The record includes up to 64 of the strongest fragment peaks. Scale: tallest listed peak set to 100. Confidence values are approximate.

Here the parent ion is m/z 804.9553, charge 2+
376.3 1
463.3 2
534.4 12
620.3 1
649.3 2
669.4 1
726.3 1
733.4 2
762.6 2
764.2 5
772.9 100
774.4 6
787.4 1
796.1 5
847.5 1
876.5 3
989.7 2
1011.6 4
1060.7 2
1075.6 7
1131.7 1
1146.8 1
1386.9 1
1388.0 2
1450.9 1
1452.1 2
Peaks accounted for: 376.3 -> y1 +K[TMT6plex], 463.3 -> y2 +S, 534.4 -> y3 +A, 876.5 -> y6 +NLD, 847.5 -> b6, 1075.6 -> b8 +LD, 796.1 -> p-H2O 2+
Possible sequences:
1. [TMT6plex]-TM[Oxidation]AALNLDASK[TMT6plex] | 0.99
Modified residues: a TMT 6/10/11-plex tag on the N-terminus, oxidation on M2 and a TMT 6/10/11-plex tag on K11
Molecular formula: C63[13C]8H123N15[15N]2O22S
Theoretical neutral mass: 1607.8958 Da
Precursor mass error: +0.1 ppm
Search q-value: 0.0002

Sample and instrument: The sample was sourced from Paratrimastix pyriformis. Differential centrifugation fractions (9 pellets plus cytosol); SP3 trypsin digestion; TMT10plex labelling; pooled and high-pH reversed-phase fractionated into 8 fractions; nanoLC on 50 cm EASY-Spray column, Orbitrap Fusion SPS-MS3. Recorded for this sample: material: cells; tmt channels: differential centrifugation subcellular fractions (LOPIT). The protease here was trypsin. These are CID spectra acquired on Orbitrap Fusion. Low-resolution MS/MS; allow 0.5 m/z on fragment masses.